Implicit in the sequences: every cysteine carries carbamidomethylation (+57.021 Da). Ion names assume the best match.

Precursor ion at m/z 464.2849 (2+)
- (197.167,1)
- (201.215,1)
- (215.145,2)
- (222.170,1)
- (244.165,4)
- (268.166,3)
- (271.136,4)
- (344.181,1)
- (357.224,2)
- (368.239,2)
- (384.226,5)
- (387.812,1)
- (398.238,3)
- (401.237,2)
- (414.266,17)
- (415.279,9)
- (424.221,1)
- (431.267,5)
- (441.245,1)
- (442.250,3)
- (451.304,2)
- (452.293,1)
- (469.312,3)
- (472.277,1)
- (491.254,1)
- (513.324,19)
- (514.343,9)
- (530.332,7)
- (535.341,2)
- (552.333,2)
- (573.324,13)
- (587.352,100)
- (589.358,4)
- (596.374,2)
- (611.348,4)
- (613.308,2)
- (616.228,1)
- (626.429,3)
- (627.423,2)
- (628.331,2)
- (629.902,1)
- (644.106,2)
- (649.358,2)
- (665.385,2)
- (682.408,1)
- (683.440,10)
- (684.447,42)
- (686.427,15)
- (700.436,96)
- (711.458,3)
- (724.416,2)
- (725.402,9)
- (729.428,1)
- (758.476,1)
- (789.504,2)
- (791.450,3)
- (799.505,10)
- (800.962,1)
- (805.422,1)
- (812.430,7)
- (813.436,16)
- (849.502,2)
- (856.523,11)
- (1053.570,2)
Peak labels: 384.226 [internal LGVN] | 398.238 [b5] | 431.267 [y4] | 530.332 [y5] | 587.352 [y6] | 611.348 [b7] | 700.436 [y7] | 799.505 [y8] | 856.523 [y9]
Leading candidate: AGVLGVNLGK
ID confidence: very strong
Monoisotopic mass: 926.5549 Da
Precursor error: +0.4 ppm
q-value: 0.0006
Observed mass: 926.555 Da
Stretches of unproven order: L8-K10

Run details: Sample organism: Phytophthora nicotianae. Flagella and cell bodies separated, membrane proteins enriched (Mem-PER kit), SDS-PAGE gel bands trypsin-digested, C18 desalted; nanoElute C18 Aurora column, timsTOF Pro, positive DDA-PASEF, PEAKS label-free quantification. Recorded for this sample: material: zoospore cell body membrane fraction; time: zoospore stage; medium: V8 liquid medium, then 2% water agar for 7 days, zoospores released in water; extract: membrane-enriched (Mem-PER), SDS-PAGE gel band in-gel tryptic digest. Enzyme used for proteolysis: trypsin. The experiment used timsTOF Pro as its mass spectrometer.